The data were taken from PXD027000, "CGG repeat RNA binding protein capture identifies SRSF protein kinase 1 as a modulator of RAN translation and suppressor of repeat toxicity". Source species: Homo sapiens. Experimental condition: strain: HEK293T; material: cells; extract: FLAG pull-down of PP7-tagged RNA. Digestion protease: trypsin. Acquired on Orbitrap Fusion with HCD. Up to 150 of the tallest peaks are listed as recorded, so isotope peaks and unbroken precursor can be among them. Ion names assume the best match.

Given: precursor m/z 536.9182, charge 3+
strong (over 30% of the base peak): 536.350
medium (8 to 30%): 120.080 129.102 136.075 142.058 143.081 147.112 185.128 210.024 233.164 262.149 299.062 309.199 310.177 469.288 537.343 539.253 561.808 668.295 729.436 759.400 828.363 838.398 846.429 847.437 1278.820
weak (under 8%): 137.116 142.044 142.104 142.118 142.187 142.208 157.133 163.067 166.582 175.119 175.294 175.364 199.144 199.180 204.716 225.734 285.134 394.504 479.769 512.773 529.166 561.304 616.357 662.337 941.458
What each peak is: 120.080 is imm. F, 136.075 is imm. Y, 285.134 is b2, 309.199 is y2, 539.253 is y4, 668.295 is y5, 828.363 is b7, 838.398 is y7, 941.458 is b8
Proposed peptide: FHPEPYGLEDDQR[Label:13C(6)] (99%)
Mods: a heavy SILAC label on R13
Precursor error: +1.0 ppm
Explained intensity: 18%
Cleavages seen: 6 of 12
Organism: Homo sapiens
Precursor neutral mass: 1607.733 Da